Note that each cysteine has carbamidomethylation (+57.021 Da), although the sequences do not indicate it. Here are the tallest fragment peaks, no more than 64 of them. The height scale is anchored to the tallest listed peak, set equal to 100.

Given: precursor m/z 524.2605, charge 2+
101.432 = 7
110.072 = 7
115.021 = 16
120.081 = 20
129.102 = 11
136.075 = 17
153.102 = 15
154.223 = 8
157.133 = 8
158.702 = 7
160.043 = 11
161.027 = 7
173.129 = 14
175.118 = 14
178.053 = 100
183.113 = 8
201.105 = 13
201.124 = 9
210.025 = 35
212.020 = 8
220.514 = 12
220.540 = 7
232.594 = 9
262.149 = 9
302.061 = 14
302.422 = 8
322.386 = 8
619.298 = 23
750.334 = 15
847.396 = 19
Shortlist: {"LSPMDLESR": "99%"}
Modifications: none
Calculated mass: 1046.5066 Da
Bond coverage: 5 of 8
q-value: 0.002
Order not shown by the fragments: L1-S2, D5-E7
Identified fragments: 173.129 (a2) | 175.118 (y1) | 183.113 (b2-H2O) | 201.124 (b2) | 262.149 (y2) | 619.298 (y5) | 750.334 (y6) | 847.396 (y7)

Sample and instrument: Enzymatic digestion was performed using trypsin. Analysis was carried out on Orbitrap Fusion. Peaks come from MaxQuant's processed lists, in which most multiply charged fragments are given as 1+.